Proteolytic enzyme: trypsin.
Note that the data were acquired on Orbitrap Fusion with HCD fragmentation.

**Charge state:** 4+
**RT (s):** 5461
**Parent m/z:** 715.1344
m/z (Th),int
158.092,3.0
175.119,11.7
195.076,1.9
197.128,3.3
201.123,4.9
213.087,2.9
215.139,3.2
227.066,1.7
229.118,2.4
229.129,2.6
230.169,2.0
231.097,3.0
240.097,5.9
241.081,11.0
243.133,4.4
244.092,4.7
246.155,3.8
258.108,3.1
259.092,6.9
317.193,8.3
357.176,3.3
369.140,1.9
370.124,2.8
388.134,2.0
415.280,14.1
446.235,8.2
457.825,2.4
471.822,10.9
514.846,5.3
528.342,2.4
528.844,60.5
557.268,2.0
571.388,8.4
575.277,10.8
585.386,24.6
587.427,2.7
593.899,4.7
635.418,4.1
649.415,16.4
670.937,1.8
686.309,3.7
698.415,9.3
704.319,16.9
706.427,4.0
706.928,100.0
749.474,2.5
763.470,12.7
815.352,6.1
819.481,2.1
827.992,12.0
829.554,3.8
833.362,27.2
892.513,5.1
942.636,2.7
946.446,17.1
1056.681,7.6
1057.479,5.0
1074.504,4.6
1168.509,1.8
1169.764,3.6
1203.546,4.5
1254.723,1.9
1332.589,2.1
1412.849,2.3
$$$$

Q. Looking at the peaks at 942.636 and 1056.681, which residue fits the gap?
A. The gap equals 114.045 and corresponds to asparagine (N), which has a residue mass of 114.043.

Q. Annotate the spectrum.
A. y1 +R 175.119, y2 +A 246.155, y3 +A 317.193, y4 +E 446.235, y5 +E 575.277, y6 +E 704.319, y7 +E 833.362, y8 +L 946.446, y9 +Q 1074.504, y10 +E 1203.546, y11 +E 1332.589, b1 +(+229.16)-K(+229.16) 587.427, b3 +LE 829.554, b3^2+ 415.280, b4 +L 942.636, b4^2+ 471.822, b5 +N 1056.681, b5^2+ 528.844, b6 +I 1169.764, b6^2+ 585.386, b7^2+ +Q 649.415, b8 +D 1412.849, b8^2+ 706.928, b9^2+ +L 763.470, b10^2+ +E 827.992, b11^2+ +E 892.513, y1-NH3 158.092, y2-NH3 229.129, y5-H2O 557.268, y6-H2O 686.309, y7-H2O 815.352, y9-NH3 1057.479, b8-NH3^2+ 698.415, b10-NH3^2+ 819.481, int(DL-CO) 201.123, int(LE-CO) 215.139, int(DL) 229.118, int(EE-CO) 231.097, int(EQ-H2O) 240.097, int(EE-H2O) 241.081, int(LE) 243.133, int(QD) 244.092, int(EQ) 258.108, int(EE) 259.092, int(ELN) 357.176, int(EEE-H2O) 370.124, int(EEE) 388.134, whole tag 230.169

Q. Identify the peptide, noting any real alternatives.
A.
1) (+229.16)-K(+229.16)LELNIQDLEEQLEEEEAAR, almost certain

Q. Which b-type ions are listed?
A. b1, b3, b4, b5, b6, b7, b8, b9, b10 and b11.

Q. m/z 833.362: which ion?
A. The identity of the m/z 833.362 peak is y7: the last 7 residues (EEEEAAR), charge 1+.

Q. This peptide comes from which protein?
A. Myosin heavy chain, non-muscle (zip, Q99323), residues 1031 to 1050 (not unique: other genes encoding it, 1).